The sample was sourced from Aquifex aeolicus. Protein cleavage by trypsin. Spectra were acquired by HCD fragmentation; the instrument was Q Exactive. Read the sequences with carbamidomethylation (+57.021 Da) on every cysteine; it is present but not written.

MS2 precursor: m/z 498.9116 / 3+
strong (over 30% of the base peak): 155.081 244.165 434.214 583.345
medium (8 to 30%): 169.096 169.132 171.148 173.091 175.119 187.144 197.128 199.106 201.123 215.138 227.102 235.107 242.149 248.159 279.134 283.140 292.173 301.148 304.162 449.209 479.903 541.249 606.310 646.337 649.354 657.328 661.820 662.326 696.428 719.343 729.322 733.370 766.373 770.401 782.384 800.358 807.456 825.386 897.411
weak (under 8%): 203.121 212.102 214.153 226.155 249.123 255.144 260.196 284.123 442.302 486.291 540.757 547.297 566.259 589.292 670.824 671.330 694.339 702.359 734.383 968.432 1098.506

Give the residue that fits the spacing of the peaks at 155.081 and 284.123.
Delta = 129.042; match: glutamate (E) (residue mass 129.043).

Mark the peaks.
- 155.08: b2
- 226.16: y2-H2O
- 244.17: y2
- 284.12: b3
- 479.90: y12+++
- 541.25: y9-NH3++
- 606.31: y10++
- 661.82: y11-H2O++
- 662.33: y11-H2O++ isotope
- 670.82: y11++
- 671.33: y11++ isotope
- 702.36: y6

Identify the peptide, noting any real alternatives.
#1 GPELQMHQCGLPK | 99%